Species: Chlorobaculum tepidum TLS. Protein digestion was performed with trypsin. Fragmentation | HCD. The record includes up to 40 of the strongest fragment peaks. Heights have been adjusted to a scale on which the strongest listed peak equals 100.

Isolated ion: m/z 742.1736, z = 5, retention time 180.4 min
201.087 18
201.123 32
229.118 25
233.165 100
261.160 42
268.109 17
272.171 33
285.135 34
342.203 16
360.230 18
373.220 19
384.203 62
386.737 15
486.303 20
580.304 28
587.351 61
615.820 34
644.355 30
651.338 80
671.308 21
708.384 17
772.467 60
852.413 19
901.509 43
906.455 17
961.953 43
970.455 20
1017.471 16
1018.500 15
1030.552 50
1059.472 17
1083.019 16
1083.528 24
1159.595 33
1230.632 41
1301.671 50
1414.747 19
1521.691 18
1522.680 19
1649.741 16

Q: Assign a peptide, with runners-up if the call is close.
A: FLVFHPAWGYFAHEYGLEQIAAEEEGKTLTPR (0.99)

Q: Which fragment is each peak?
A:
- AE internal, 201.087
- a2, 233.165
- b2, 261.160
- y2, 272.171
- FH internal, 285.135
- b3, 360.230
- y3, 373.220
- VFH internal, 384.203
- y7 2+, 386.737
- y4, 486.303
- y10 2+, 580.304
- y5, 587.351
- y11 2+, 615.820
- b5, 644.355
- y12 2+, 651.338
- y7, 772.467
- y8, 901.509
- b16 2+, 961.953
- b17 2+, 1018.500
- y9, 1030.552
- b18 2+, 1083.019
- b18 2+ isotope, 1083.528
- y10, 1159.595
- y11, 1230.632
- y12, 1301.671
- y13, 1414.747

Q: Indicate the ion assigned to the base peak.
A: The m/z 233.165 peak is a2, meaning the first 2 residues (FL), charge 1+, minus CO.